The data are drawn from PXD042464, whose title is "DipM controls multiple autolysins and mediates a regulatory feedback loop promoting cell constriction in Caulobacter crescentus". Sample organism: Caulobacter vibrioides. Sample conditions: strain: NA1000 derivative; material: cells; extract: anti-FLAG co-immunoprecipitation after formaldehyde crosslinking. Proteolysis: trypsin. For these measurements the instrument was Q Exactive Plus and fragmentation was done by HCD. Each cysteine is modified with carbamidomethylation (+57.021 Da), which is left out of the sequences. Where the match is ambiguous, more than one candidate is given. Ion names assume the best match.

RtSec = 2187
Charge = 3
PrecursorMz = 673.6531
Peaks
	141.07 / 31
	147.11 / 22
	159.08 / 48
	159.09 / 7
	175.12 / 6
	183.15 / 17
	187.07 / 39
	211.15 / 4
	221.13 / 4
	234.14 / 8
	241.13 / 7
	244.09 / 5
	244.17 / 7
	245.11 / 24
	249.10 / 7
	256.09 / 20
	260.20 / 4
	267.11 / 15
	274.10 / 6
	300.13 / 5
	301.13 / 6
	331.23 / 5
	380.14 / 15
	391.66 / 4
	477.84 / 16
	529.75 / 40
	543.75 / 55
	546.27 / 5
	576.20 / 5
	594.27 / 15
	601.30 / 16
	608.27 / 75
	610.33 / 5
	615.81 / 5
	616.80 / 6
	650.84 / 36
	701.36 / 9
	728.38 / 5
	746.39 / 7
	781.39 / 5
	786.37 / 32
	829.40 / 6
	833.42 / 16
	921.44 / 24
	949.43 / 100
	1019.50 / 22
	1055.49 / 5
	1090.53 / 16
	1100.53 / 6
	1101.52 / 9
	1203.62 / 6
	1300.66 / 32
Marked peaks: a2 159.08; b2 187.07; y11^2 650.84; y11 1300.66; y1 147.11; y8 1019.50; int GTD-H2O 256.09; y7 833.42; y9 1090.53; y12^2 701.36; imm W 159.09; y6 746.39; y15-NH3^2 829.40; y10 1203.62; int GTD 274.10; b3 244.09; y6-H2O 728.38
Assignment: GEGTDSATPLAWSHAEYVK (prob. 0.99)
Molecular formula: C89H131N23O31
Calculated mass: 2017.9381 Da
Precursor error: -0.3 ppm
Intensity explained: 34%
Bonds covered: 10 of 18
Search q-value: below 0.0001
Stretches of unproven order: G1-E2, T4-A7, H14-V18